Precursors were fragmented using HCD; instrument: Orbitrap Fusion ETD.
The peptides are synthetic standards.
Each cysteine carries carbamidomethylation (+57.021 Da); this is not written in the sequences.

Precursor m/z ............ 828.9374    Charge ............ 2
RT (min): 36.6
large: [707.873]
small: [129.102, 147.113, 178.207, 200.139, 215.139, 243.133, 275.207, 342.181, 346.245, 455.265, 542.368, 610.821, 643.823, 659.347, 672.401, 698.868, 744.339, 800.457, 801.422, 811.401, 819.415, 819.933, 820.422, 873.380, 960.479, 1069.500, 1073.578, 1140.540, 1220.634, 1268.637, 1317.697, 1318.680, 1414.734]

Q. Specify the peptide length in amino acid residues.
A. Its length is 14 residues.

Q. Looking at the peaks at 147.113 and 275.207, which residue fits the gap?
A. The separation is 128.094, consistent with lysine (K) at residue mass 128.095.

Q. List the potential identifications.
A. EIPPFICEEPVAKK
Match probability: 99%

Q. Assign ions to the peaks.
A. y12^2 at 707.873, y11^2 at 659.347, y1-H2O at 129.102, y11 at 1317.697, a2 at 215.139, parent-H2O^2 at 819.933, y8 at 960.479, y12 at 1414.734, y12-H2O^2 at 698.868, parent-NH3^2 at 820.422, y11 M+1 at 1318.680, b2 at 243.133, y5 at 542.368, y1 at 147.113, y2 at 275.207, y9 at 1073.578, y3 at 346.245, internal AK at 200.139, internal PPFICE at 744.339, internal IPPF at 455.265, y10^2 at 610.821, y10 at 1220.634, internal PPF at 342.181, y7 at 800.457

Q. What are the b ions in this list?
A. b2.

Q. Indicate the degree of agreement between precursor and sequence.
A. Error in ppm: +0.6 (calculated m/z 828.9369).